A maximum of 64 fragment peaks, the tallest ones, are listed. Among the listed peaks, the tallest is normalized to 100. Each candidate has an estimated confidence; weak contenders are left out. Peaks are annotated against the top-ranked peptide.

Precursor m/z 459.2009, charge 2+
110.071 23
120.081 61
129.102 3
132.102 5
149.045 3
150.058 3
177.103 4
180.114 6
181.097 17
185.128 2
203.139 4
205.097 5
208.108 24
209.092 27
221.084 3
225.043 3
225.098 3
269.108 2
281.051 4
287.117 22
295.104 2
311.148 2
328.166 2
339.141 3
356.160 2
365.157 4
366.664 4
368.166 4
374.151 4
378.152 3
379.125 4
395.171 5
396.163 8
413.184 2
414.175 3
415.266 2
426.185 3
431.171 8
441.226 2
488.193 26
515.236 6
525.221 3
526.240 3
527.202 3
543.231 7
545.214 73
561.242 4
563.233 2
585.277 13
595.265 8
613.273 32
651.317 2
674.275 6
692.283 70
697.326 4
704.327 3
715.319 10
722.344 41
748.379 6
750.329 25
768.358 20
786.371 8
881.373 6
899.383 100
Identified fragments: 110.071: immonium H; 120.081: immonium F; 150.058: y1; 177.103: internal-FG-CO; 205.097: internal-FG; 208.108: b2-H2O; 209.092: b2-NH3; 225.098: internal-SH; 269.108: y2-H2O; 287.117: y2; 339.141: internal-GGSH; 356.160: b3-NH3; 374.151: y3; 395.171: y8²⁺; 413.184: b4-NH3; 431.171: y4; 488.193: y5; 526.240: b6-H2O; 527.202: y6-H2O; 545.214: y6; 613.273: b7-H2O; 674.275: y7-H2O; 692.283: y7; 750.329: b8-H2O
Interpretation: QPFGGGSHM
Match probability: 0.99
PTMs: none
Formula: C39H56N12O12S
Monoisotopic mass: 916.3861 Da
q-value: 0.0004
Species: Homo sapiens
Neutral mass: 916.387 Da

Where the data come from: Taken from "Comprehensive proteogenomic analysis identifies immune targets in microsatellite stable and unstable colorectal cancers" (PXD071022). The sample was sourced from Homo sapiens. The sample: material: primary tumor tissue (colon); clinical group: mucinous adenocarcinoma; extract: HLA class I peptides (W6/32 immunoprecipitation). The samples were not digested with a protease. Data were collected on Orbitrap Ascend.